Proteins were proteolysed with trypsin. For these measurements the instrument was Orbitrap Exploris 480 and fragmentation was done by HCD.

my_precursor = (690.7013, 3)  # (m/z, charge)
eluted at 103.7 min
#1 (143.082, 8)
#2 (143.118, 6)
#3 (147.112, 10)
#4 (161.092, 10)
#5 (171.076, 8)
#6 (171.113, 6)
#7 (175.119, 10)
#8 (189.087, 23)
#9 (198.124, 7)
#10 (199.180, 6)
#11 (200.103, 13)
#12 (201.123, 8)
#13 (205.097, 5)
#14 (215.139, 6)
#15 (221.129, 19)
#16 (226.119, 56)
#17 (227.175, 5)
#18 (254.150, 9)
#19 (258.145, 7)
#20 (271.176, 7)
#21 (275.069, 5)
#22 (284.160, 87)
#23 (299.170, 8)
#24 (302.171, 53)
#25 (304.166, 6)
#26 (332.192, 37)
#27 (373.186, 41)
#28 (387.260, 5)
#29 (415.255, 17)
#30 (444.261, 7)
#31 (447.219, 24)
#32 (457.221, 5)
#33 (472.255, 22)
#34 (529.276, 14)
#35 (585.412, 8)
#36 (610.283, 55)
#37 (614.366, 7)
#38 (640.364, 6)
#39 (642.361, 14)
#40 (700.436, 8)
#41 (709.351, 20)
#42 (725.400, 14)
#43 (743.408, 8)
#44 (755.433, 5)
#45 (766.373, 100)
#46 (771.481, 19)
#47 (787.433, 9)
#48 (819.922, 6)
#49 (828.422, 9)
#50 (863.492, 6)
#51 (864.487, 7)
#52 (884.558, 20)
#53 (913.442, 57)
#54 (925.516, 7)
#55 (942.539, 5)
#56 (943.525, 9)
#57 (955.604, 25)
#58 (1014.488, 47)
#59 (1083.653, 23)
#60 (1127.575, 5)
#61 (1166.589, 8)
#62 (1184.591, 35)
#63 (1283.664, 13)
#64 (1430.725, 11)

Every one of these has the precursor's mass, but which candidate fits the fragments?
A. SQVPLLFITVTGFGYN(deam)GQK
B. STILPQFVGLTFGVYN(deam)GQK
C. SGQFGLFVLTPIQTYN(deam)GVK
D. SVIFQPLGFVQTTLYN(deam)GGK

B
Ion matches (b and y): 4 for A, 20 for B, 1 for C and 1 for D.

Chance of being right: 99%
What each peak is: y7 766.373; b3-H2O 284.160; y8 913.442; int. PQ 226.119; y5 610.283; b3 302.171; y9 1014.488; int. PQF 373.186; y3 332.192; y11 1184.591; y4 447.219; b2 189.087; int. PQFV 472.255; y6 709.351; b4 415.255; int. PQFVG 529.276; int. PQFVGL 642.361; y12 1283.664; y13 1430.725; y1 147.112; a2 161.092; b7 787.433; b9 943.525; y15²⁺ 828.422; b2-H2O 171.076; y11-H2O 1166.589; y2-NH3 258.145; b9-H2O 925.516; int. PQ-CO 198.124; int. IL-CO 199.180; int. FVG 304.166; int. GL-CO 143.118; b6 640.364; int. TI 215.139; int. GL 171.113; y8²⁺ 457.221; y10 1127.575; int. FG 205.097; int. IL 227.175; a4 387.260